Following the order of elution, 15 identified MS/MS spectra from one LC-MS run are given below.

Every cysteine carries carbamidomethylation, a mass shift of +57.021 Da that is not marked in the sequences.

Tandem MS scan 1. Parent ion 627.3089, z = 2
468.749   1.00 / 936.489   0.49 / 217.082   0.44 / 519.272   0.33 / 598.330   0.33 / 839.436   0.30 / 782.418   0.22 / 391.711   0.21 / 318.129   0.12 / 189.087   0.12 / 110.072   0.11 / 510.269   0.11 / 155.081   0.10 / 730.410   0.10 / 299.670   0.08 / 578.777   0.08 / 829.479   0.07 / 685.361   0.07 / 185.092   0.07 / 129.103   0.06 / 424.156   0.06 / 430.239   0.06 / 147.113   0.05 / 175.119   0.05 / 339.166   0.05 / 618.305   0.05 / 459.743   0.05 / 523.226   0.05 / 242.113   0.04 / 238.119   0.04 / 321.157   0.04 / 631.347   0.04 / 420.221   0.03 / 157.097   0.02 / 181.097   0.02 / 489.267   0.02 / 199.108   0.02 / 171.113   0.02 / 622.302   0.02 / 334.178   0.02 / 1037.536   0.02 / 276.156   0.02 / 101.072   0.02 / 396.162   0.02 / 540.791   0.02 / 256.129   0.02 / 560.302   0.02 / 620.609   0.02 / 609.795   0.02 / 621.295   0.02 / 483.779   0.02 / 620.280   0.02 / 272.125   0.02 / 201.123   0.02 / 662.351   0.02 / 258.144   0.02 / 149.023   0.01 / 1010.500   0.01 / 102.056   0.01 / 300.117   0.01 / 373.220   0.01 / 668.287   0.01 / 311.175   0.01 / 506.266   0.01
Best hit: SETPGPSPAGPTR
Posterior probability: 0.99
Alternative assignments: none in contention
Annotated peaks: 468.749 y10²⁺; 936.489 y10; 217.082 b2; 519.272 y11²⁺; 598.330 y6; 839.436 y9; 782.418 y8; 391.711 y8²⁺; 318.129 b3; 189.087 a2; 510.269 y11-H2O²⁺; 155.081 int. PG; 299.670 y6²⁺; 685.361 y7; 185.092 int. PS; 430.239 y4; 175.119 y1; 339.166 int. PGPS; 618.305 prec-H2O²⁺; 459.743 y10-H2O²⁺; 242.113 int. GPS; 238.119 int. TPG-H2O; 420.221 y9²⁺; 157.097 int. PS-CO; 181.097 int. TP-H2O; 199.108 int. TP; 171.113 int. TP-CO; 334.178 y7-H2O²⁺; 1037.536 y11; 256.129 int. TPG; 102.056 immonium E; 300.117 b3-H2O; 373.220 y3

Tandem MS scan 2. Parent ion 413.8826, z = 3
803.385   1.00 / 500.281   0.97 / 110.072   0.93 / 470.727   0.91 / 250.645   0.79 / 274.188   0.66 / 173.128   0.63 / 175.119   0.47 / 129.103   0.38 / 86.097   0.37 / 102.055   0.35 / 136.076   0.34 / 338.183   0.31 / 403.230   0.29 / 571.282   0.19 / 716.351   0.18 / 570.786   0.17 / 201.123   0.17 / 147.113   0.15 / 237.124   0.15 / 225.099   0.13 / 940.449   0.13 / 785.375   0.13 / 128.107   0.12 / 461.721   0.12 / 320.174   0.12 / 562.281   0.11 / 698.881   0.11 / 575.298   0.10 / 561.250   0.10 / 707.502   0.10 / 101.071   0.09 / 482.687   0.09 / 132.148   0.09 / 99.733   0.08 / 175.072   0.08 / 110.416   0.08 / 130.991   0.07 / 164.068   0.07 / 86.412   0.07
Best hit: VTVHSSEPEVR
Posterior probability: 0.99
Alternative assignments: none in contention
Annotated peaks: 803.385 y7; 500.281 y4; 110.072 immonium H; 470.727 y8²⁺; 250.645 y4²⁺; 274.188 y2; 173.128 a2; 175.119 y1; 102.055 immonium E; 338.183 int. TVH; 403.230 y3; 571.282 y10²⁺+i; 716.351 y6; 570.786 y10²⁺; 201.123 b2; 225.099 int. HS; 940.449 y8; 785.375 y7-H2O; 461.721 y8-H2O²⁺; 175.072 int. SS

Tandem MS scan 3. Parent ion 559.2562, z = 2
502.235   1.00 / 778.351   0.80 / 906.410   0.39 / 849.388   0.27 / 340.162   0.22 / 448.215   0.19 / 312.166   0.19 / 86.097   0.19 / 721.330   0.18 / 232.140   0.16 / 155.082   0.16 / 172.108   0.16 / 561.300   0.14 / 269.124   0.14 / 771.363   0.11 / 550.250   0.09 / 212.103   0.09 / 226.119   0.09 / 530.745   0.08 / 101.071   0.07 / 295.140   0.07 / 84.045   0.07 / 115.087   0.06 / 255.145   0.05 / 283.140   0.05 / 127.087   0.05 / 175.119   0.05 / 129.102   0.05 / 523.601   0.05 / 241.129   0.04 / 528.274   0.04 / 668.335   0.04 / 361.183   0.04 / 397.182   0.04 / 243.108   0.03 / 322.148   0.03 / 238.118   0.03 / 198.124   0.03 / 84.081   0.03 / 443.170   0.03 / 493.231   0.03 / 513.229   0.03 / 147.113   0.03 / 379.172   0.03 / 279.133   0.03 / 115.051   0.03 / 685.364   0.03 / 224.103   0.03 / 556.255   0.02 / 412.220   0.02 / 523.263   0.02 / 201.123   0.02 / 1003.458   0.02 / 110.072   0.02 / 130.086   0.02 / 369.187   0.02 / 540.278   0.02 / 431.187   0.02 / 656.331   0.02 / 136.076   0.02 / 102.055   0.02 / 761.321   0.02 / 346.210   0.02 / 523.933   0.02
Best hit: GGPGAGCISEGR
Posterior probability: 0.99
Alternative assignments: none in contention
Annotated peaks: 502.235 y10²⁺; 778.351 y7; 906.410 y9; 849.388 y8; 340.162 b5; 448.215 y4; 312.166 a5; 86.097 immonium L/I; 721.330 y6; 232.140 y2; 155.082 int. GP; 561.300 y5; 269.124 b4; 550.250 prec-H2O²⁺; 212.103 b3; 226.119 int. PGA; 530.745 y11²⁺; 84.045 immonium E-H2O; 283.140 int. GPGA; 127.087 int. GP-CO; 175.119 y1; 241.129 a4; 361.183 y3; 397.182 b6; 322.148 b5-H2O; 443.170 int. PGAGC; 493.231 y10-H2O²⁺; 379.172 b6-H2O; 115.051 b2; 556.255 int. PGAGCI; 201.123 int. IS; 1003.458 y10; 369.187 a6; 431.187 y4-NH3; 102.055 immonium E; 761.321 y7-NH3

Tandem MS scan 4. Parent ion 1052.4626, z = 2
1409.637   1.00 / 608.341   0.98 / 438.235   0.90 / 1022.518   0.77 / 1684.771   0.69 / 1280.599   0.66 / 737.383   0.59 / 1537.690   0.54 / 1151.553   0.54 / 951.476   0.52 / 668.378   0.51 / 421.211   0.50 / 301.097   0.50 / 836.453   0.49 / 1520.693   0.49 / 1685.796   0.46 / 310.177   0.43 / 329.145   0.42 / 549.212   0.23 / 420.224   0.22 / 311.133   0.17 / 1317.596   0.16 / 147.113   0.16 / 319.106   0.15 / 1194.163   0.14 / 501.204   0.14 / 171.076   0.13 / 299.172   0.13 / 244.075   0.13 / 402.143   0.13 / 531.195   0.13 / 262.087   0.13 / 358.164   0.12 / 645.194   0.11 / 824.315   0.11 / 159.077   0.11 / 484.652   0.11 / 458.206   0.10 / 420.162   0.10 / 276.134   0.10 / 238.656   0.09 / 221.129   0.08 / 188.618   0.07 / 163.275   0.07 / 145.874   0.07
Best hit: GTCTFQEEEADVEGIQYK
Posterior probability: 0.99
Alternative assignments: none in contention
Annotated peaks: 1409.637 y12; 608.341 y5; 438.235 y3; 1022.518 y9; 1684.771 y14; 1280.599 y11; 737.383 y6; 1537.690 y13; 1151.553 y10; 951.476 y8; 421.211 y3-NH3; 301.097 b3-H2O; 836.453 y7; 1520.693 y13-NH3; 310.177 y2; 549.212 b5-H2O; 420.224 y3-H2O; 147.113 y1; 319.106 b3; 299.172 int. GIQ; 244.075 int. TC-H2O; 402.143 b4-H2O; 262.087 int. TC; 824.315 b7; 159.077 b2; 276.134 int. FQ

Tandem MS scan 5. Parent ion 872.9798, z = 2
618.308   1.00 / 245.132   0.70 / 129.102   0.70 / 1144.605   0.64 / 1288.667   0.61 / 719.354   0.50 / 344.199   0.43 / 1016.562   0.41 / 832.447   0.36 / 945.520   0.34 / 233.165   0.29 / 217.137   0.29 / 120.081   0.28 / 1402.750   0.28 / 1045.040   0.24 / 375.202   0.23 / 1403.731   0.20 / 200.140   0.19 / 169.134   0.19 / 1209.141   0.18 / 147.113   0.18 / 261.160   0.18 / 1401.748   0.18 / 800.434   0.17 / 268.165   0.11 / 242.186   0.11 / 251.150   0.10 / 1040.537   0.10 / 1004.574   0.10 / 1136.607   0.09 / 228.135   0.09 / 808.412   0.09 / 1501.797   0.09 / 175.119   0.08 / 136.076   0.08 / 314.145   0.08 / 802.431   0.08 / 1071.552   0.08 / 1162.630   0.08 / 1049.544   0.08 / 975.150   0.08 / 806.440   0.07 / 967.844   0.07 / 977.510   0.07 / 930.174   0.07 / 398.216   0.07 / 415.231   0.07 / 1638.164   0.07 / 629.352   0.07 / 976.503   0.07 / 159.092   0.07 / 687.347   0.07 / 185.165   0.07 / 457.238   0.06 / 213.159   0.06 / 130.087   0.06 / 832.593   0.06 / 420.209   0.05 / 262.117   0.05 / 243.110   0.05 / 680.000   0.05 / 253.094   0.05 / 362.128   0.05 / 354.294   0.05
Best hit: LMVLGSQALLTPTSADK
Posterior probability: 0.99
Alternative assignments: none in contention
Annotated peaks: 618.308 y6; 245.132 b2; 129.102 y1-H2O; 1144.605 y11; 1288.667 y13; 719.354 y7; 344.199 b3; 1016.562 y10; 832.447 y8; 945.520 y9; 217.137 a2; 1402.750 y14+i; 147.113 y1; 1401.748 y14; 800.434 b8; 185.165 int. VL-CO; 213.159 int. VL; 130.087 y1-NH3; 420.209 y4

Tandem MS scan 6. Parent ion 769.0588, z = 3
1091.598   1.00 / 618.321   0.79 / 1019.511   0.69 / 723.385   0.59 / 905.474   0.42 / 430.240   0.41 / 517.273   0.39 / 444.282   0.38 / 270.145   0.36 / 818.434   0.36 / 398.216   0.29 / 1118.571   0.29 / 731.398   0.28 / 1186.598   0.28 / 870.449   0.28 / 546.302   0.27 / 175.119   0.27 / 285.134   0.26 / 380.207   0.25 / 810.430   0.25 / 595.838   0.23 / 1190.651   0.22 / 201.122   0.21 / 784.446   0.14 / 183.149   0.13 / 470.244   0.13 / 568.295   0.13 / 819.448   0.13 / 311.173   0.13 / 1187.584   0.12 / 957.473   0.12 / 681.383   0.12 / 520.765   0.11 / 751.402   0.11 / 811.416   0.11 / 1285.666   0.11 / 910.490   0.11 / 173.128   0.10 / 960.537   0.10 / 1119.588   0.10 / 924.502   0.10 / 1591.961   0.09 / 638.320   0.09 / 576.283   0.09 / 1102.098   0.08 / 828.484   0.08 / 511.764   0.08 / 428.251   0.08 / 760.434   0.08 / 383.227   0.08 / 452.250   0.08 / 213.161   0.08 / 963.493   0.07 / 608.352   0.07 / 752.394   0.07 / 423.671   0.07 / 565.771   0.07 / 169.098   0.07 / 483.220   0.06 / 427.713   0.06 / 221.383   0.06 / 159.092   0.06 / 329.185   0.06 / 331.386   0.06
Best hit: HFLPLDFSTQVNSSLTSPTGR picked at isotope +1
Posterior probability: 0.90
Alternative assignments: none in contention
Annotated peaks: 618.321 y6; 1019.511 y10; 723.385 b6; 905.474 y9; 430.240 y4; 517.273 y5; 818.434 y8; 398.216 b3; 1118.571 y11; 731.398 y7; 1186.598 b10; 870.449 b7; 175.119 y1; 285.134 b2; 380.207 b3-H2O; 201.122 int. SL; 470.244 b8-H2O²⁺; 957.473 b8; 520.765 b9-H2O²⁺; 1285.666 b11; 173.128 int. SL-CO; 608.352 b5

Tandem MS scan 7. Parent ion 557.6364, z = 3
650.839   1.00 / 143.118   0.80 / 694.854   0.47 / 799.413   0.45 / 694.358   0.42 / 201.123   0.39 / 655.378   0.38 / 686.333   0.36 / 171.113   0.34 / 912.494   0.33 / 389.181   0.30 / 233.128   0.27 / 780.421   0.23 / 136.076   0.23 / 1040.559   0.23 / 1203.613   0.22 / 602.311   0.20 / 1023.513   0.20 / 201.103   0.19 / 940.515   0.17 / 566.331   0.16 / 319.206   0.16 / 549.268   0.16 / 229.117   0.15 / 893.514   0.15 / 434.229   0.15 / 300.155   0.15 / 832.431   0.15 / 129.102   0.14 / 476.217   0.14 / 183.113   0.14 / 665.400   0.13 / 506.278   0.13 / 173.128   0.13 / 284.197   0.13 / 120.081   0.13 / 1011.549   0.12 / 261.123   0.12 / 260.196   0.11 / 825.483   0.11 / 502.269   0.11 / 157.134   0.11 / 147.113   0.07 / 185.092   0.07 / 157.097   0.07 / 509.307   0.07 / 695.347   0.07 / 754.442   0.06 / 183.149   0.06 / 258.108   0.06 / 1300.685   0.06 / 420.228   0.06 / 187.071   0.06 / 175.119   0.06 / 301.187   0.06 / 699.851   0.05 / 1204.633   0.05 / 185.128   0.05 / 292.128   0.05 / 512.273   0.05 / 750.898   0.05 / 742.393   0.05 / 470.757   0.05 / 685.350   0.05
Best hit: GLLSPYQILHECLK
Posterior probability: 0.99
Alternative assignments: none in contention
Annotated peaks: 650.839 y10²⁺; 143.118 a2; 694.854 y11²⁺+i; 799.413 y6; 694.358 y11²⁺; 201.123 int. LS; 686.333 y5; 171.113 b2; 912.494 y7; 389.181 int. PYQ; 233.128 int. PY-CO; 136.076 immonium Y; 1040.559 y8; 1203.613 y9; 602.311 y9²⁺; 1023.513 y8-NH3; 549.268 y4; 129.102 y1-H2O; 476.217 int. SPYQ; 183.113 int. LS-H2O; 173.128 int. LS-CO; 284.197 b3; 261.123 int. PY; 260.196 y2; 502.269 int. PYQI; 147.113 y1; 185.092 int. SP; 157.097 int. SP-CO; 1300.685 y10; 420.228 y3; 292.128 int. YQ; 512.273 y8-NH3²⁺; 750.898 y12²⁺; 742.393 y12-NH3²⁺; 685.350 y11-H2O²⁺

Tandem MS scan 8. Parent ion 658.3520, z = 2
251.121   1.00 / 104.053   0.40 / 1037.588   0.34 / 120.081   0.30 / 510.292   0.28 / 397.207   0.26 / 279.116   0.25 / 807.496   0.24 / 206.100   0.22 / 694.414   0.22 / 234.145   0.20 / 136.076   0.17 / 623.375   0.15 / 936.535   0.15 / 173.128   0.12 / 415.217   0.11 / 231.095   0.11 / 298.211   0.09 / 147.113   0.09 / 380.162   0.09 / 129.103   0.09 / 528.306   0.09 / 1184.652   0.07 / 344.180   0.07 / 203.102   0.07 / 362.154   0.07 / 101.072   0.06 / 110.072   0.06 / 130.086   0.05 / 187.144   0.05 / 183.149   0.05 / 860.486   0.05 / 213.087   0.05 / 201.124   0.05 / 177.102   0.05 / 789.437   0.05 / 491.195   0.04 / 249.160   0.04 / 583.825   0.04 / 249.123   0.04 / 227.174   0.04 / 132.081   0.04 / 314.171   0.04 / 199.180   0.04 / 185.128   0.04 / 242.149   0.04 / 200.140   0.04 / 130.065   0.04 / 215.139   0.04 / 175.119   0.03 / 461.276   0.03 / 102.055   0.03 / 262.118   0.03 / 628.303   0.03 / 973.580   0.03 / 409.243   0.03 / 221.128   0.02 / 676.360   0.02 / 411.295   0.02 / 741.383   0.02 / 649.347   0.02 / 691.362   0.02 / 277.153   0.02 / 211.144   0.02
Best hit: MFTELAILYSK
Posterior probability: 0.99
Alternative assignments: none in contention
Annotated peaks: 251.121 a2; 104.053 immonium M; 1037.588 y9; 120.081 immonium F; 510.292 y4; 397.207 y3; 279.116 b2; 807.496 y7; 694.414 y6; 234.145 y2; 136.076 immonium Y; 623.375 y5; 936.535 y8; 415.217 int. TELA; 231.095 int. TE; 298.211 int. LAI; 147.113 y1; 380.162 b3; 129.103 y1-H2O; 1184.652 y10; 344.180 int. TEL; 203.102 int. TE-CO; 362.154 b3-H2O; 130.086 y1-NH3; 213.087 int. TE-H2O; 491.195 b4-H2O; 249.160 int. LY-CO; 583.825 y10-H2O²⁺; 249.123 int. FT; 227.174 int. IL; 314.171 int. ELA; 199.180 int. IL-CO; 185.128 int. LA; 461.276 int. AILY; 102.055 immonium E; 221.128 int. FT-CO; 411.295 int. LAIL; 649.347 prec-H2O²⁺; 277.153 int. LY

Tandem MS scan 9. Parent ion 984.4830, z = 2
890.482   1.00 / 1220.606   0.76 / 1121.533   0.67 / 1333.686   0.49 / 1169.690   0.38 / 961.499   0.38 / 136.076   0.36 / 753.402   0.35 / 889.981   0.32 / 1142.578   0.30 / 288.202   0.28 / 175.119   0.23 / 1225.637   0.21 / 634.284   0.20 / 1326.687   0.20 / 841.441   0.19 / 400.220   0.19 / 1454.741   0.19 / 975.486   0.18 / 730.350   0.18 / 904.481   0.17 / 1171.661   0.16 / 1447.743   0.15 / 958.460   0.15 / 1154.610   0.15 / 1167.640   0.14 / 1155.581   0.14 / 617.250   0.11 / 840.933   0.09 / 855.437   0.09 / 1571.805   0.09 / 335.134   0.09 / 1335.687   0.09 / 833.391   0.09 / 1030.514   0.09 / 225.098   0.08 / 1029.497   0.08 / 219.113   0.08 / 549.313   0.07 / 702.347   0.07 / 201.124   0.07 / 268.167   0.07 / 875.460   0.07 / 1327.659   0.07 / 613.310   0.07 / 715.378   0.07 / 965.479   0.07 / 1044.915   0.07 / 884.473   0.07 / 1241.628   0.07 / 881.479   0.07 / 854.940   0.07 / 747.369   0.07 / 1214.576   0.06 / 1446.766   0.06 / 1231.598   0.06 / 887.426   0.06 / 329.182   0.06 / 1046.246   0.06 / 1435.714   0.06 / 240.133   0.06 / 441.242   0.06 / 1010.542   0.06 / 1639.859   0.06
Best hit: DAYGNLLVCAHGFNFIR picked at isotope +1
Posterior probability: 0.90
Alternative assignments: none in contention
Annotated peaks: 1220.606 y10; 1121.533 y9; 1333.686 y11; 961.499 y8; 136.076 immonium Y; 753.402 y6; 288.202 y2; 175.119 y1; 634.284 b6; 730.350 b7-NH3; 617.250 b6-NH3; 335.134 int. YGN; 549.313 y4; 715.378 y12-NH3²⁺; 747.369 b7; 1214.576 b11; 1446.766 y12

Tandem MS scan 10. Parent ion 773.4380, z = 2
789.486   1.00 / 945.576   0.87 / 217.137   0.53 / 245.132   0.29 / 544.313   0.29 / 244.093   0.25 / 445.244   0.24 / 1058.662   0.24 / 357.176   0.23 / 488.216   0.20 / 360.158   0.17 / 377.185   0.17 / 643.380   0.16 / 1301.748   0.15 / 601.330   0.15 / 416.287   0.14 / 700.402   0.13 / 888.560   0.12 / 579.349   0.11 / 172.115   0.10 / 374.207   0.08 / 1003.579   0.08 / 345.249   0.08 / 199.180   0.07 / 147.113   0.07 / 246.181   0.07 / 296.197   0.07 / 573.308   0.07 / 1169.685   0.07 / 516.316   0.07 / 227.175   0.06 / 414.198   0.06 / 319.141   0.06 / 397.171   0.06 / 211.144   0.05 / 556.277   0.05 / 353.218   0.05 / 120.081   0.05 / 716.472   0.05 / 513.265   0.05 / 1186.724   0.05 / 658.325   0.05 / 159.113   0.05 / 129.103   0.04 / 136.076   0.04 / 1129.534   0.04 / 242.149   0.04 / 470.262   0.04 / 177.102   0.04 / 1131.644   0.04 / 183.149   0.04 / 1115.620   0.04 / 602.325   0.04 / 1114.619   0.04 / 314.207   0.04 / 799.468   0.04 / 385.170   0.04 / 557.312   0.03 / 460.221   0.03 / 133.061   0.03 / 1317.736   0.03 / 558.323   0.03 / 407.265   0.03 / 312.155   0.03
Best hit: MLDQLGVPLYAVVK
Posterior probability: 0.99
Alternative assignments: none in contention
Annotated peaks: 789.486 y7; 945.576 y9; 217.137 a2; 245.132 b2; 544.313 int. PLYAV; 244.093 int. DQ; 445.244 int. PLYA; 1058.662 y10; 357.176 int. LDQ; 488.216 b4; 360.158 b3; 643.380 int. PLYAVV; 1301.748 y12; 416.287 y4; 888.560 y8; 579.349 y5; 374.207 int. PLY; 345.249 y3; 147.113 y1; 246.181 y2; 1169.685 y11-NH3; 414.198 int. DQLG; 211.144 int. PL; 1186.724 y11; 658.325 b6; 129.103 y1-H2O; 136.076 immonium Y; 242.149 int. QL; 470.262 int. LDQL; 183.149 int. PL-CO; 460.221 a4
Likely interfering peptide: ILSVQGTEPLVLFK/2 at m/z 772.46, with 227.175 b2; 314.207 b3; 407.265 y3; 716.472 y6; 1003.579 y9; 1131.644 y10; 1317.736 y12

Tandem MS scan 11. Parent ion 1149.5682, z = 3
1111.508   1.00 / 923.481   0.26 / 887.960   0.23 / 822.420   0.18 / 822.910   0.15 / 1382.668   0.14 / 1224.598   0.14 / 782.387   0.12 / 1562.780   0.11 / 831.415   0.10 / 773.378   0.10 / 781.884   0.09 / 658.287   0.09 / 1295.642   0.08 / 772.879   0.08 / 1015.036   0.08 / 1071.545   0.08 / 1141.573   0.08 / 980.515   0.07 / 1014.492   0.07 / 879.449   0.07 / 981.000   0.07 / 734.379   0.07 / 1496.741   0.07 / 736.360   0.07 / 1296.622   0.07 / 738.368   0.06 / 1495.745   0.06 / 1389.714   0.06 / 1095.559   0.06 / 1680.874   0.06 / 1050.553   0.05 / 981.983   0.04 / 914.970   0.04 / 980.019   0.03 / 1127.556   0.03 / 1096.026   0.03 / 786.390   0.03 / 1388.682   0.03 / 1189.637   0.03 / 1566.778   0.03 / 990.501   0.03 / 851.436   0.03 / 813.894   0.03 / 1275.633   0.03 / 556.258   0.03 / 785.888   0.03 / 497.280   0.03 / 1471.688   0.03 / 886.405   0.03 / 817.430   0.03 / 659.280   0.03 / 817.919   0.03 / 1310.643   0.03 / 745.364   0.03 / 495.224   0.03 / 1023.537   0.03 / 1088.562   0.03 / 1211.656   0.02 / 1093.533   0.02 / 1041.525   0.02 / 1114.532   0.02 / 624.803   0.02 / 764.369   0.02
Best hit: [+43.0058]-M[+15.9949]LELQNGHIVCLNSVLALSAIPGAIDYCTSK
Posterior probability: 0.90
Alternative assignments: none in contention
Annotated peaks: 1111.508 y10; 1382.668 y13; 1224.598 y11; 782.387 b13-H2O²⁺; 658.287 y5; 1295.642 y12; 1496.741 y14+i; 1495.745 y14; 981.983 y19-NH3²⁺; 1566.778 y15; 990.501 y19²⁺; 556.258 y10²⁺; 886.405 y7; 495.224 y4

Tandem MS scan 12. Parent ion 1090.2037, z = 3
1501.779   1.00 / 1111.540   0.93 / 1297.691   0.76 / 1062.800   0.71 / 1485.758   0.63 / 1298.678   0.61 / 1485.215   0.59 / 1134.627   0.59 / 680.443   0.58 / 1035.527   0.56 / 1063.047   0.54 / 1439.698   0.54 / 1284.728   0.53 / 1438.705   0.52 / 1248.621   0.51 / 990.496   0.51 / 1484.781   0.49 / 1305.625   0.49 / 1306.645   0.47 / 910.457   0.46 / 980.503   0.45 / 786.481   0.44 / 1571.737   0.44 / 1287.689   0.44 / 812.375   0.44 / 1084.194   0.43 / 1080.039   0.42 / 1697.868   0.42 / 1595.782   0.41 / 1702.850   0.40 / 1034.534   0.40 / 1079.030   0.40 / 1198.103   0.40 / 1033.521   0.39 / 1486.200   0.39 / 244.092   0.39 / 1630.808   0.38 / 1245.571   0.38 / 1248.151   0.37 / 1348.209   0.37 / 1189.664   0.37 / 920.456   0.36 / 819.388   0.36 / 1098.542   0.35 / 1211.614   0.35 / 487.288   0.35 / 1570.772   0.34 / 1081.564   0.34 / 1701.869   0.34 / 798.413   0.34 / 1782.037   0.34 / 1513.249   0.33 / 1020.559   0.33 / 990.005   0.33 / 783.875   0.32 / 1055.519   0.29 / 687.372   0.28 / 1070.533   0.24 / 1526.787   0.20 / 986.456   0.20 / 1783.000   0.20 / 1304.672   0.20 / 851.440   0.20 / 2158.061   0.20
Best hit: GNKPDFHLAMPTEQAEGFYNSFLEQLRK picked at isotope +1
Posterior probability: 0.90
Alternative assignments: none in contention
Annotated peaks: 1501.779 y12; 1111.540 b10; 1297.691 y10; 1134.627 y9; 1439.698 b13+i; 1438.705 b13; 1484.781 y12-NH3; 980.503 b9; 786.481 y6; 1084.194 prec-NH3³⁺; 1079.030 y18²⁺; 1630.808 y13; 819.388 b15²⁺; 1701.869 y14; 783.875 b14²⁺; 1070.533 y18-NH3²⁺; 851.440 y14²⁺

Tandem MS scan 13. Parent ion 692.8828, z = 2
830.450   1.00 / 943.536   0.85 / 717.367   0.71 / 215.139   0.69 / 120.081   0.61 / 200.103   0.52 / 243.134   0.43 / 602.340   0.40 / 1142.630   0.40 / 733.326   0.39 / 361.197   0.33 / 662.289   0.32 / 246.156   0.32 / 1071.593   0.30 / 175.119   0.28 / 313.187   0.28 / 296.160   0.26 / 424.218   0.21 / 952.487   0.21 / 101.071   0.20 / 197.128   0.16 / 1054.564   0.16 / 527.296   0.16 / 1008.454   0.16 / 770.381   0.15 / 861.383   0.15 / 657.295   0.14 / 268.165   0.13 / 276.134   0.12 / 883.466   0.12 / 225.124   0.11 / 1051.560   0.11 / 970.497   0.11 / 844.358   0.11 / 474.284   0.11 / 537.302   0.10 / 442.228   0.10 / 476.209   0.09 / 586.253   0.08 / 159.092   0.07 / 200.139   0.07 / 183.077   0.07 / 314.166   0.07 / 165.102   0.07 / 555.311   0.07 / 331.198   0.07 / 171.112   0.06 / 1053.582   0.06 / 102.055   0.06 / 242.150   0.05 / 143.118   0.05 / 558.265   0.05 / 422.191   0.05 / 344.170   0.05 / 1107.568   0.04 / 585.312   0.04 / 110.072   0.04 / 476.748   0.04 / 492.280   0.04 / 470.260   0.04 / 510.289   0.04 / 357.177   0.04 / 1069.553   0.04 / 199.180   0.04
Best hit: ELAQLLDQIWR
Posterior probability: 0.99
Alternative assignments: none in contention
Annotated peaks: 830.450 y6; 943.536 y7; 717.367 y5; 215.139 a2; 200.103 int. AQ; 243.134 b2; 602.340 y4; 1142.630 y9; 361.197 y2; 1071.593 y8; 175.119 y1; 313.187 int. LAQ; 296.160 b3-H2O; 424.218 b4-H2O; 101.071 immonium Q; 1054.564 y8-NH3; 527.296 y8-H2O²⁺; 225.124 b2-H2O; 474.284 y3; 537.302 b5-H2O; 442.228 b4; 159.092 immonium W; 555.311 b5; 1053.582 y8-H2O; 102.055 a1; 242.150 int. QL; 344.170 y2-NH3; 585.312 y4-NH3; 470.260 int. QLLD; 357.177 int. LDQ

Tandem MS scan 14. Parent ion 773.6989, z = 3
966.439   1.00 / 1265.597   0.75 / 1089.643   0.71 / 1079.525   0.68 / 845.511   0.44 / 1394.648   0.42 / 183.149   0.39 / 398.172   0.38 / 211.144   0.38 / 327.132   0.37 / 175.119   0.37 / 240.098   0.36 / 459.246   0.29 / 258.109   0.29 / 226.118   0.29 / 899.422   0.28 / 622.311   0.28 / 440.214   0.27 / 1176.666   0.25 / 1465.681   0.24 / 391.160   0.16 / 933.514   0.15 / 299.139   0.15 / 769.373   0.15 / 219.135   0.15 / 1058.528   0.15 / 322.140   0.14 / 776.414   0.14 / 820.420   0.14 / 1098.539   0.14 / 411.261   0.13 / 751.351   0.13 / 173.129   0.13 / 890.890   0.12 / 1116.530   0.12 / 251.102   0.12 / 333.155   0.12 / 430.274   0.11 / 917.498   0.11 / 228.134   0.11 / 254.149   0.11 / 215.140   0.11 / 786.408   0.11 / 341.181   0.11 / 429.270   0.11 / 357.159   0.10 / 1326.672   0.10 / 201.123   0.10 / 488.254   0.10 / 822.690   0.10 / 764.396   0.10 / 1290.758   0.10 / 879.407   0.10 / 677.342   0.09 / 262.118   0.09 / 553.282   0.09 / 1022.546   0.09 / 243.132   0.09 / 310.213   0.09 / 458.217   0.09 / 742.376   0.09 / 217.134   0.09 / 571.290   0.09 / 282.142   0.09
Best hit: SAYSLGGFAAEWLSQEYFHR
Posterior probability: 0.99
Alternative assignments: none in contention
Annotated peaks: 966.439 y7; 1265.597 y9; 1079.525 y8; 1394.648 y10; 175.119 y1; 459.246 y3; 899.422 y15²⁺; 622.311 y4; 440.214 y6²⁺; 1465.681 y11; 391.160 b4-H2O; 322.140 b3; 751.351 y5; 1116.530 y19²⁺; 333.155 int. GGFA; 228.134 int. LGG; 879.407 y6; 262.118 int. GGF

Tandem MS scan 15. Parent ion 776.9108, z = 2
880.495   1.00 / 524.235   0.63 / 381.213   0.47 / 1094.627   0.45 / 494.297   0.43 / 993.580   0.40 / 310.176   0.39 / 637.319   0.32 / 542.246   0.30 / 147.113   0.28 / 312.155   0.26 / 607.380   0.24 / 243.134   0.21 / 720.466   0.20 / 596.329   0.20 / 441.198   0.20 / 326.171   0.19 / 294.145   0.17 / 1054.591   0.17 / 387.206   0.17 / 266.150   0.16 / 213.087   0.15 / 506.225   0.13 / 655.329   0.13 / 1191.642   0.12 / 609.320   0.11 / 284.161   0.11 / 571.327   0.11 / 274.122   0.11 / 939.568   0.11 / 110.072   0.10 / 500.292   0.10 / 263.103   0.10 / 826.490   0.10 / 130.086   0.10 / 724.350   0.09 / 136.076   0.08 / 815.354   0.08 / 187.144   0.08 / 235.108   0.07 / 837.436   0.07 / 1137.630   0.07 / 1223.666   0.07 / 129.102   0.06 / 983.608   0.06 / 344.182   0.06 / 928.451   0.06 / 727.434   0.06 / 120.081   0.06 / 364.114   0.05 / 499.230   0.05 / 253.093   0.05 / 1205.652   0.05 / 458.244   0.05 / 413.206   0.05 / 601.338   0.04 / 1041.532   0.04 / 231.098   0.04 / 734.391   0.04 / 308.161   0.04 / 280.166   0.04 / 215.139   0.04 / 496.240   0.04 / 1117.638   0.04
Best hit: Q[+0.9840]SLETICLLLAYK
Posterior probability: 0.90
Alternative assignments: none in contention
Annotated peaks: 880.495 y7; 381.213 y3; 1094.627 y9; 494.297 y4; 993.580 y8; 310.176 y2; 542.246 b5-H2O; 147.113 y1; 312.155 b3-H2O; 607.380 y5; 243.134 int. LE; 720.466 y6; 441.198 b4-H2O; 326.171 int. LET-H2O; 387.206 int. ICL; 213.087 int. ET-H2O; 655.329 b6-H2O; 274.122 int. IC; 500.292 int. ICLL; 130.086 y1-NH3; 136.076 immonium Y; 815.354 b7-H2O; 187.144 int. TI-CO; 235.108 int. AY; 1223.666 y10; 129.102 y1-H2O; 344.182 int. LET; 928.451 b8-H2O; 1205.652 y10-H2O; 1041.532 b9-H2O; 231.098 int. ET; 215.139 int. TI

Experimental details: Sample source (organism): Homo sapiens. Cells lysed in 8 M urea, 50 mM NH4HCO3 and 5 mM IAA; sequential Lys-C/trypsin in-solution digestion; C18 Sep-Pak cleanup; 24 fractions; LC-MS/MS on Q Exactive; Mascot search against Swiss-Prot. Sample conditions: run type: fraction series; strain: Hep3B; material: cells; health: hepatocellular carcinoma; method: Q Exactive, data-dependent LC-MS/MS; fraction: fraction 17. Precursors were fragmented using HCD.